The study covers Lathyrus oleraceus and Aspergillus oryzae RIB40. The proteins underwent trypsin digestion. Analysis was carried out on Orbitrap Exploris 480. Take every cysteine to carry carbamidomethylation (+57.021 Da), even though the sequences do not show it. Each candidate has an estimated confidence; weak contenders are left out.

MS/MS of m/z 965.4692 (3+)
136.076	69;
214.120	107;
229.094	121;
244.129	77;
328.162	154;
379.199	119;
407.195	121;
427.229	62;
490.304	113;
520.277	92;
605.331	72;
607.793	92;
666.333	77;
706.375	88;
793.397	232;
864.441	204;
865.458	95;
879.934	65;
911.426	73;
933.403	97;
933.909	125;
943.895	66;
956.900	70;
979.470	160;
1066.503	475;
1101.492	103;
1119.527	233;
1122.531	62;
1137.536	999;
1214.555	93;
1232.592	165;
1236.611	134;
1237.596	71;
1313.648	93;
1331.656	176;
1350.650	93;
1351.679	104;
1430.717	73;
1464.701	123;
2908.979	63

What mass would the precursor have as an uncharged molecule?
Taking the proton mass 1.00728 off the m/z and then multiplying by 3 gives 2893.386 Da.

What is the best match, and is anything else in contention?
SVGYIGGPDDGTIVVNNVASDASTDTTIR
Match probability: 0.99

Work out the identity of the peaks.
136.076  Y immonium
214.120  internal-VN
229.094  internal-NN
244.129  b3+
328.162  internal-VNN
379.199  a4+
407.195  b4+
427.229  internal-VVNN
490.304  y4+
520.277  b5+
605.331  y5+
706.375  y6+
793.397  y7+
864.441  y8+
879.934  y17-NH3++
979.470  y9+
1066.503  y10+
1101.492  b12-H2O+
1119.527  y11-H2O+
1122.531  y22-NH3++
1137.536  y11+
1214.555  b13-H2O+
1232.592  b13+
1236.611  y12+
1313.648  b14-H2O+
1331.656  b14+
1350.650  y13+
1430.717  b15+
1464.701  y14+

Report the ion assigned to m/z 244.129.
m/z 244.129 is assigned as b3+, that is, the first 3 residues (SVG), charge 1+.

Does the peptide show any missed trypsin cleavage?
The peptide contains none.

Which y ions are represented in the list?
y4, y5, y6, y7, y8, y9, y10, y11, y12, y13 and y14.

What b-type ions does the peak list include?
b3, b4, b5, b13, b14 and b15.